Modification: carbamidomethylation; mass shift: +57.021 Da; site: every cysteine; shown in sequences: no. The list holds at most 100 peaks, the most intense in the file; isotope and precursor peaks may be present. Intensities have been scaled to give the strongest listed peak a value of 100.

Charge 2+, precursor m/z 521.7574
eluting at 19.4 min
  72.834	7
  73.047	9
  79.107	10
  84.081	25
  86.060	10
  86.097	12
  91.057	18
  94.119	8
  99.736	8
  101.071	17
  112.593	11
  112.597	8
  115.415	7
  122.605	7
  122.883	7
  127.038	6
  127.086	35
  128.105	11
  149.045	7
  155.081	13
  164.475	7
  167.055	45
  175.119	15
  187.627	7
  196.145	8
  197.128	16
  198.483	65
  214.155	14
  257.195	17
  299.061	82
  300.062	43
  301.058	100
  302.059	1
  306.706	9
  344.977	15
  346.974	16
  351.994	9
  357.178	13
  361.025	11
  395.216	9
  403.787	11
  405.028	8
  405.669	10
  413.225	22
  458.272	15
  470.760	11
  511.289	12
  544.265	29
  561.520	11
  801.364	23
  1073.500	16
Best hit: QLQEMHTR, almost certain, 98%
Modified residues: none
Mass error: -2.2 ppm
Bonds covered: 4 of 7
Order not fixed by the main ion series: Q1-L2, Q3-E4, H6-T7
Annotation: 175.119 = y1, 413.225 = y3, 544.265 = y4, 801.364 = y6, 395.216 = y3-18, 101.071 = a1, 214.155 = a2, 86.097 = imm(L/I)

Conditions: The sample was taken from Schistosoma mansoni. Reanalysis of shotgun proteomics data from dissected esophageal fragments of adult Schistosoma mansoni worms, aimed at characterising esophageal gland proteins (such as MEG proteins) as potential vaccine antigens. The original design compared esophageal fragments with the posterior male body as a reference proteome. Conditions of this sample: material: esophageal fragment of adult worm; time: adult, 45 days after mouse infection. Proteins were subjected to digestion with trypsin. The instrument used was Q Exactive HF.